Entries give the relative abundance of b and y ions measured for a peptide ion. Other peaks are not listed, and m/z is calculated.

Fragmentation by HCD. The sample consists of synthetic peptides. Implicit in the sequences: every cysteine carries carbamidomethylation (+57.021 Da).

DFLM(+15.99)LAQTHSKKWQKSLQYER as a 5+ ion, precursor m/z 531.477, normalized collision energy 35
mass=175.119 ab=79 ann=y1, mass=263.103 ab=100 ann=b2, mass=298.145 ab=2 ann=y4 2+
mass=304.162 ab=17 ann=y2, mass=354.687 ab=2 ann=y5 2+, mass=376.187 ab=23 ann=b3
mass=455.914 ab=4 ann=y10 3+, mass=462.251 ab=17 ann=y7 2+, mass=467.225 ab=53 ann=y3
mass=498.612 ab=4 ann=y11 3+, mass=523.222 ab=8 ann=b4, mass=526.280 ab=10 ann=y8 2+
mass=527.623 ab=10 ann=y12 3+, mass=573.309 ab=32 ann=y13 3+, mass=595.283 ab=34 ann=y4
mass=606.992 ab=33 ann=y14 3+, mass=619.320 ab=22 ann=y9 2+, mass=620.326 ab=7 ann=b15 3+
mass=673.357 ab=100 ann=y16 3+, mass=683.367 ab=17 ann=y10 2+, mass=708.367 ab=27 ann=y5
mass=711.052 ab=87 ann=y17 3+, mass=747.415 ab=10 ann=y11 2+, mass=760.064 ab=23 ann=y18 3+
mass=790.931 ab=26 ann=y12 2+, mass=795.400 ab=42 ann=y6, mass=859.460 ab=18 ann=y13 2+
mass=909.984 ab=16 ann=y14 2+, mass=923.495 ab=16 ann=y7, mass=974.013 ab=6 ann=y15 2+
mass=1009.532 ab=6 ann=y16 2+, mass=1051.553 ab=4 ann=y8

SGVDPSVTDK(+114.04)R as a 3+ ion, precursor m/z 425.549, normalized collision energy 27
mass=145.061 ab=13 ann=b2, mass=175.119 ab=4 ann=y1, mass=209.132 ab=1 ann=y2 2+
mass=244.129 ab=10 ann=b3, mass=317.169 ab=10 ann=y4 2+, mass=359.156 ab=25 ann=b4
mass=366.704 ab=3 ann=y5 2+, mass=410.220 ab=2 ann=y6 2+, mass=417.257 ab=43 ann=y2
mass=456.209 ab=5 ann=b5, mass=458.746 ab=66 ann=y7 2+, mass=516.259 ab=15 ann=y8 2+
mass=532.284 ab=28 ann=y3, mass=543.241 ab=23 ann=b6, mass=594.304 ab=2 ann=y10 2+
mass=633.331 ab=100 ann=y4, mass=642.309 ab=6 ann=b7, mass=732.400 ab=23 ann=y5
mass=819.432 ab=20 ann=y6, mass=916.485 ab=9 ann=y7, mass=1031.512 ab=2 ann=y8

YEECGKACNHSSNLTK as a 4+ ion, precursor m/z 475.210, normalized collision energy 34
mass=147.113 ab=100 ann=y1, mass=248.160 ab=44 ann=y2, mass=293.113 ab=26 ann=b2
mass=393.709 ab=12 ann=y7 2+, mass=439.551 ab=9 ann=y12 3+, mass=450.730 ab=9 ann=y8 2+
mass=492.894 ab=41 ann=y13 3+, mass=530.746 ab=12 ann=y9 2+, mass=562.320 ab=26 ann=y5
mass=566.264 ab=38 ann=y10 2+, mass=578.923 ab=18 ann=y15 3+, mass=630.312 ab=18 ann=y11 2+
mass=649.352 ab=50 ann=y6, mass=658.822 ab=62 ann=y12 2+, mass=738.838 ab=41 ann=y13 2+
mass=769.293 ab=18 ann=b13 2+, mass=786.410 ab=15 ann=y7, mass=1060.484 ab=9 ann=y9

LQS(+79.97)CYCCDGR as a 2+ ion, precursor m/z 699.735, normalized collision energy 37
mass=175.119 ab=21 ann=y1, mass=232.140 ab=100 ann=y2, mass=242.150 ab=24 ann=b2
mass=347.167 ab=19 ann=y3, mass=507.198 ab=45 ann=y4, mass=667.229 ab=98 ann=y5
mass=830.292 ab=52 ann=y6, mass=990.323 ab=49 ann=y7

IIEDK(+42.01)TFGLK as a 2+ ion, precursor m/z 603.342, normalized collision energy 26
mass=147.113 ab=3 ann=y1, mass=227.175 ab=29 ann=b2, mass=260.197 ab=1 ann=y2
mass=317.218 ab=4 ann=y3, mass=356.218 ab=3 ann=b3, mass=464.287 ab=4 ann=y4
mass=471.245 ab=1 ann=b4, mass=490.258 ab=5 ann=y8 2+, mass=546.800 ab=12 ann=y9 2+
mass=565.334 ab=6 ann=y5, mass=735.440 ab=7 ann=y6, mass=850.467 ab=19 ann=y7
mass=979.509 ab=100 ann=y8, mass=1092.594 ab=13 ann=y9

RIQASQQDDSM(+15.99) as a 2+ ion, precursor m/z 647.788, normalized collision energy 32
mass=166.053 ab=100 ann=y1, mass=253.085 ab=67 ann=y2, mass=270.192 ab=15 ann=b2
mass=368.112 ab=7 ann=y3, mass=398.251 ab=37 ann=b3, mass=469.288 ab=36 ann=b4
mass=483.139 ab=6 ann=y4, mass=556.320 ab=33 ann=b5, mass=611.198 ab=7 ann=y5
mass=684.379 ab=56 ann=b6, mass=812.437 ab=48 ann=b7, mass=927.464 ab=52 ann=b8
mass=1042.491 ab=100 ann=b9, mass=1129.523 ab=32 ann=b10

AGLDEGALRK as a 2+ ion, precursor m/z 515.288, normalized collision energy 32
mass=129.066 ab=7 ann=b2, mass=147.113 ab=6 ann=y1, mass=242.150 ab=14 ann=b3
mass=272.682 ab=2 ann=y5 2+, mass=303.214 ab=7 ann=y2, mass=337.203 ab=7 ann=y6 2+
mass=357.177 ab=14 ann=b4, mass=394.717 ab=22 ann=y7 2+, mass=416.298 ab=5 ann=y3
mass=451.259 ab=20 ann=y8 2+, mass=479.769 ab=30 ann=y9 2+, mass=486.219 ab=2 ann=b5
mass=487.335 ab=10 ann=y4, mass=544.357 ab=73 ann=y5, mass=673.399 ab=68 ann=y6
mass=788.426 ab=100 ann=y7, mass=883.463 ab=3 ann=b9, mass=901.510 ab=10 ann=y8
mass=958.532 ab=7 ann=y9

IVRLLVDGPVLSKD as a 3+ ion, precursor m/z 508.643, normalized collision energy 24
mass=134.045 ab=7 ann=y1, mass=213.160 ab=8 ann=b2, mass=231.632 ab=3 ann=y4 2+
mass=241.676 ab=2 ann=b4 2+, mass=262.140 ab=15 ann=y2, mass=298.218 ab=15 ann=b5 2+
mass=329.692 ab=100 ann=y6 2+, mass=347.752 ab=8 ann=b6 2+, mass=349.172 ab=42 ann=y3
mass=358.203 ab=30 ann=y7 2+, mass=369.261 ab=5 ann=b3, mass=405.266 ab=15 ann=b7 2+
mass=415.716 ab=8 ann=y8 2+, mass=433.777 ab=11 ann=b8 2+, mass=462.256 ab=73 ann=y4
mass=465.251 ab=3 ann=y9 2+, mass=482.303 ab=4 ann=b9 2+, mass=482.345 ab=4 ann=b4
mass=531.837 ab=4 ann=b10 2+, mass=561.324 ab=27 ann=y5, mass=595.429 ab=45 ann=b5
mass=656.385 ab=10 ann=y12 2+, mass=658.377 ab=21 ann=y6, mass=694.497 ab=22 ann=b6
mass=705.919 ab=7 ann=y13 2+, mass=715.398 ab=15 ann=y7, mass=809.524 ab=18 ann=b7
mass=830.425 ab=24 ann=y8, mass=866.546 ab=33 ann=b8, mass=929.494 ab=3 ann=y9
mass=1062.667 ab=3 ann=b10

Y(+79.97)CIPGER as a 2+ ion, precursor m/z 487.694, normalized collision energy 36
mass=175.119 ab=14 ann=y1, mass=229.622 ab=2 ann=y4 2+, mass=361.183 ab=5 ann=y3
mass=404.068 ab=12 ann=b2, mass=458.236 ab=100 ann=y4, mass=517.152 ab=1 ann=b3
mass=571.320 ab=19 ann=y5, mass=731.350 ab=4 ann=y6